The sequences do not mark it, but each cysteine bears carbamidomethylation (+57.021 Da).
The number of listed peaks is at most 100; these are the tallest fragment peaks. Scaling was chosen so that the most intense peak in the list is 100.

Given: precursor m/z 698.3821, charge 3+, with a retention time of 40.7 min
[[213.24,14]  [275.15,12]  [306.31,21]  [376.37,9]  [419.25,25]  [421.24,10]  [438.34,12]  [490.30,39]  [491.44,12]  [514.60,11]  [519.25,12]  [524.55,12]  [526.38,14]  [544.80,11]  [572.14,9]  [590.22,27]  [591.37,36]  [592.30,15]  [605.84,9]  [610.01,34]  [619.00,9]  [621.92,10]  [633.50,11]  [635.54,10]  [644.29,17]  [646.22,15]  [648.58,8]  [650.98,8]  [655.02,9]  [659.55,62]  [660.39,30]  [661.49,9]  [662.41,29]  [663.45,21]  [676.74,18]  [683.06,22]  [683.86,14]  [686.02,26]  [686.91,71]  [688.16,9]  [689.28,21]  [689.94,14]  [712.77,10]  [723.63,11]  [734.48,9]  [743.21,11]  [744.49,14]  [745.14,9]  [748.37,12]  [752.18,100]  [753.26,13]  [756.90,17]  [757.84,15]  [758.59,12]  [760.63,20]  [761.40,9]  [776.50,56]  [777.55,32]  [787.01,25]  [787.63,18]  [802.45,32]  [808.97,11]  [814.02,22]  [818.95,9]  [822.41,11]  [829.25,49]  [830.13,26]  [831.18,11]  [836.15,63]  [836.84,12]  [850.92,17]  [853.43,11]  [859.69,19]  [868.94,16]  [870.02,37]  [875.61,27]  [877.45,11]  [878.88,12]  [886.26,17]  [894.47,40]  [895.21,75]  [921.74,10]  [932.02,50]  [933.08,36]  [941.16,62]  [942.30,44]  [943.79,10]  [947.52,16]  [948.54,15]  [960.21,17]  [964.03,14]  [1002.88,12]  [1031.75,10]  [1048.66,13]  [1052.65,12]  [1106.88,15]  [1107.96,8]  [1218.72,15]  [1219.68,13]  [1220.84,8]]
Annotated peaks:
| m/z | ion |
|---|---|
| 306.31 | y2 |
| 419.25 | y3 |
| 490.30 | y4 |
| 591.37 | y5 |
| 662.41 | y6 |
| 776.50 | y7 |
| 875.61 | y8 |
| 808.97 | y15^2+ |
| 859.69 | y16^2+ |
| 941.16 | y17^2+ |
| 213.24 | b2 |
| 947.52 | b8 |
| 1048.66 | b9 |
| 1218.72 | b11 |
| 610.01 | b11^2+ |
| 659.55 | b12^2+ |
| 752.18 | b14^2+ |
| 802.45 | b15^2+ |
| 894.47 | b17^2+ |
| 960.21 | b18^2+ |
| 829.25 | b16-H2O^2+ |
| 491.44 | y4 M+1 |
| 592.30 | y5 M+1 |
| 777.55 | y7 M+1 |
| 1219.68 | b11 M+1 |
Peptide matches:
#1 VLYTIDELTGLVNATAIMR (0.99)
Molecular formula: C93H157N23O29S
Share of listed intensity explained: 38%
Bond coverage: 13 of 18
Neutral mass: 2092.124 Da
Residues the ladder does not order: V1-L2, I5-L8, G10-L11

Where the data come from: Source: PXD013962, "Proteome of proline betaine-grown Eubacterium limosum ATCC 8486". Sample from Eubacterium limosum. Conditions of this sample: strain: ATCC 8486; material: cells; medium: defined medium with 50 mM proline betaine; treatment: growth substrate proline betaine. Peptides were generated by digestion with trypsin. MS/MS acquired on Orbitrap Fusion. Low-resolution MS/MS; allow 0.5 m/z on fragment masses.